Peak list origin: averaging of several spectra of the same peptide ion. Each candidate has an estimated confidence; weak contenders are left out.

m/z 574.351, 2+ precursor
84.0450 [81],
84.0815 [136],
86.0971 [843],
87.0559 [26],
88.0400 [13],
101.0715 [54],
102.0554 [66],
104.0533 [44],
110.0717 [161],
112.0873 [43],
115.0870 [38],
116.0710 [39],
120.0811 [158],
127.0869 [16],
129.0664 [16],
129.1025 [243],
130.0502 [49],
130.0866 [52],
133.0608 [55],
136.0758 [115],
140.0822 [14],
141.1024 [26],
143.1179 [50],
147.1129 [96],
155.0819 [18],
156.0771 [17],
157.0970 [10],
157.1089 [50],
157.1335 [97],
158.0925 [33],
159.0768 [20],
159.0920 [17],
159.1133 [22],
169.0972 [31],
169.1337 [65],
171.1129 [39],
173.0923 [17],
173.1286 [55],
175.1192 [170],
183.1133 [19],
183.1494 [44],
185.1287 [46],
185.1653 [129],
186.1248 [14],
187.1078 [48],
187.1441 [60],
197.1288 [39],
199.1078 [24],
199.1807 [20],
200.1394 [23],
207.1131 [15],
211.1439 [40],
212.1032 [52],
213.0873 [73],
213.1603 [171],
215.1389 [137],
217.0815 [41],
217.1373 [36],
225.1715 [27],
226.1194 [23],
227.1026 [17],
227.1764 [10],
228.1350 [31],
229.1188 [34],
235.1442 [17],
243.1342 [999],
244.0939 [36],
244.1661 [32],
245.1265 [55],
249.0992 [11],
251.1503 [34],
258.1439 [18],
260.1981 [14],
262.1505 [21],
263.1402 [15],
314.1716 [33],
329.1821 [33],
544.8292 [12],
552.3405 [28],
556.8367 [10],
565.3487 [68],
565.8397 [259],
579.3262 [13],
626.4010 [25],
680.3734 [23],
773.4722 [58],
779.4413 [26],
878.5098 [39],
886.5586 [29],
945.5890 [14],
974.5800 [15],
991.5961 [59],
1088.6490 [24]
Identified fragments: y1 +R 175.1192; y2 +S 262.1505; y5 +GFI 579.3262; y6 +T 680.3734; y7 +V 779.4413; y8 +V 878.5098; y9 +L 991.5961; b6 626.4010; b7 +F 773.4722; b8 +I 886.5586; y1-H2O 157.1089; y1-NH3 158.0925; y2-NH3 245.1265; parent-H2O 2+ 565.3487; parent-NH3 2+ 565.8397; int(VTG) 258.1439; immonium L/I 86.0971; immonium R-NH3 112.0873; immonium F 120.0811
Sequences that fit: {"RLVVTGFISR": "firm"}
PTMs: none
Molecular formula: C52H90N16O13
Monoisotopic mass: 1146.6873 Da
Matched intensity: 32%
Bonds covered: 9 of 9
From protein: Bifunctional aspartokinase/homoserine dehydrogenase 2 (metL, P00562)
Residues: 187-196
Stretches of unproven order: none

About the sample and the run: Sample origin: Escherichia coli. For these spectra the fragmentation method was HCD.